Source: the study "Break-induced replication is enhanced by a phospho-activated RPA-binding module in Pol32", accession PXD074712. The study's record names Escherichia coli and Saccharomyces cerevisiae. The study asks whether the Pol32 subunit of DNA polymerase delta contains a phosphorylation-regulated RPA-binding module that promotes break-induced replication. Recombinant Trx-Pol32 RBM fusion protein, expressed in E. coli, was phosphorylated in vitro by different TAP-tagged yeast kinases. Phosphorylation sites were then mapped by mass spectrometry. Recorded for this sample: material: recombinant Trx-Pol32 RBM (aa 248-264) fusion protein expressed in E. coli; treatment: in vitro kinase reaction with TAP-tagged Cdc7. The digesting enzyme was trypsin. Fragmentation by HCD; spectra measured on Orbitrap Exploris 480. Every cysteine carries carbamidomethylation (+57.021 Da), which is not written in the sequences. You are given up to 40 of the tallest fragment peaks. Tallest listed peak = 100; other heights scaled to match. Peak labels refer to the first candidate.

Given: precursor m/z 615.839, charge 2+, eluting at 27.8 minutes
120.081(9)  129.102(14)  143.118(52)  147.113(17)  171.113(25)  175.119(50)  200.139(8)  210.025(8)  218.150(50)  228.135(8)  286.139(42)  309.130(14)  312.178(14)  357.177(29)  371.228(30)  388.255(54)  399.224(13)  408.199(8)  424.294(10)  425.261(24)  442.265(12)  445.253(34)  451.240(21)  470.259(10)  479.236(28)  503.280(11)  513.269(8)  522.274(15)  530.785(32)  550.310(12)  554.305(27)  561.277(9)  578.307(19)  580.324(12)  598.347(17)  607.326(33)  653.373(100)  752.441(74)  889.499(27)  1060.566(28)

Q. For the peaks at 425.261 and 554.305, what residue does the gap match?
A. Taking the difference yields 129.044, in agreement with glutamate (E), residue mass 129.043.

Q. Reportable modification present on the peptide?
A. No modifications to list.

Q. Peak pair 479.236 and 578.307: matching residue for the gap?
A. A difference of 99.071 is observed; it matches valine (V), residue mass 99.068.

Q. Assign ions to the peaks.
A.
- 653.373: y5
- 752.441: y6
- 143.118: a2
- 175.119: y1
- 445.253: y7++
- 607.326: parent-NH3++
- 530.785: y9++
- 479.236: b5
- 1060.566: y9
- 554.305: y4
- 889.499: y7
- 171.113: b2
- 425.261: y3
- 451.240: a5
- 578.307: b6
- 522.274: y9-NH3++
- 309.130: GNH internal
- 312.178: y2
- 550.310: a6
- 580.324: y10++
- 561.277: b6-NH3
- 200.139: a3
- 408.199: VGNH internal
- 228.135: b3

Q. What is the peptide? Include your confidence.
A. AVGNHVVELHR - 99%

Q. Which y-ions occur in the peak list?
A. y1, y2, y3, y4, y5, y6, y7, y9 and y10.

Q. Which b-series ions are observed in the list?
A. b2, b3, b5 and b6.

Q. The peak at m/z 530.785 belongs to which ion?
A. The peak at m/z 530.785 belongs to y9++, i.e. the last 9 residues (GNHVVELHR), charge 2+.

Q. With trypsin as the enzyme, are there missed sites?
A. None were missed.